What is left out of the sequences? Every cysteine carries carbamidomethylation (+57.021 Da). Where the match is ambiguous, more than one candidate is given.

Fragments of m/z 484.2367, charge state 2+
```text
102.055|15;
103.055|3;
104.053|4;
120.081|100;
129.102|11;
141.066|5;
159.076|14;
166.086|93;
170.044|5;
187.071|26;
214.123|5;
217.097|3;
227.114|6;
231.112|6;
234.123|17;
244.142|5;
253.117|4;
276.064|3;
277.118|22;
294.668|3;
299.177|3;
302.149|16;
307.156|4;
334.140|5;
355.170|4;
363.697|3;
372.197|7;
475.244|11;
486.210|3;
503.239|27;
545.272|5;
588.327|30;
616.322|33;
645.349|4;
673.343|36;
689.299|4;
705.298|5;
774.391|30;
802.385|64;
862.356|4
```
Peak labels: 166.086 (y1 +F), 244.142 (b2 +SR), 372.197 (b3 +Q), 503.239 (b4 +M), 616.322 (b5 +I), 673.343 (b6 +G), 802.385 (b7 +E), 277.118 (y2-18), 334.140 (y3-18), 227.114 (b2-17), 355.170 (b3-17), 486.210 (b4-17), 475.244 (a4), 588.327 (a5), 645.349 (a6), 774.391 (a7), 159.076 (internal GE-28), 187.071 (internal GE), 102.055 (imm(E)), 104.053 (imm(M)), 120.081 (imm(F))
Peptide candidates: {"SRQMIGEF": 0.99}
Mods: none
Calculated mass: 966.4593 Da
Error: -0.5 ppm
Measured neutral mass: 966.459 Da
Stretches of unproven order: S1-R2

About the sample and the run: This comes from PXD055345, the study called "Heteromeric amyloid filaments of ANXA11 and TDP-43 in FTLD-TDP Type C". Source species: Homo sapiens. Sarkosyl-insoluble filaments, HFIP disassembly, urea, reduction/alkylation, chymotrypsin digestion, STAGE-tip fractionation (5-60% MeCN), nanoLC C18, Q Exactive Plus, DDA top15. Conditions of this sample: material: prefrontal cortex, sarkosyl-insoluble filament extract; clinical group: FTLD-TDP type C; extract: sarkosyl-insoluble, chymotrypsin digest; fraction: 2. Proteolysis was carried out with chymotrypsin. Instrument: Q Exactive Plus (fragmentation by HCD).